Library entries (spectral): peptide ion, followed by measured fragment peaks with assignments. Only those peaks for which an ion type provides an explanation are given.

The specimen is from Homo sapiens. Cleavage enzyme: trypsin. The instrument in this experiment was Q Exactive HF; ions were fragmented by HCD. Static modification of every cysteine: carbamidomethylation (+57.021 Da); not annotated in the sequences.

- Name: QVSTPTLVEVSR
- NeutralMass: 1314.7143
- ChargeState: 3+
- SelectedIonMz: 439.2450
| idx | mass/charge | Relative intensity | assignment |
| ---: | ---: | ---: | ---: |
| 1 | 158.092 | 85 | y1-NH3 |
| 2 | 171.113 | 65 | TP-CO internal |
| 3 | 175.119 | 275 | y1 |
| 4 | 181.097 | 130 | TP-H2O internal |
| 5 | 199.108 | 88 | TP internal |
| 6 | 200.139 | 128 | a2 |
| 7 | 201.123 | 166 | VE-CO internal |
| 8 | 210.124 | 66 | b2-H2O |
| 9 | 211.107 | 65 | b2-NH3 |
| 10 | 228.135 | 96 | b2 |
| 11 | 229.118 | 140 | VE internal |
| 12 | 245.124 | 183 | y2-NH3 |
| 13 | 262.151 | 214 | y2 |
| 14 | 298.137 | 55 | b3-NH3 |
| 15 | 361.219 | 500 | y3 |
| 16 | 398.203 | 220 | b4-H2O |
| 17 | 416.214 | 104 | b4 |
| 18 | 472.251 | 158 | y4-H2O |
| 19 | 490.262 | 1000 | y4 |
| 20 | 589.330 | 677 | y5 |
| 21 | 596.303 | 155 | b6-H2O |
| 22 | 614.312 | 68 | b6 |
| 23 | 702.414 | 219 | y6 |
| 24 | 709.388 | 56 | b7-H2O |
| 25 | 803.462 | 66 | y7 |
ID confidence: confident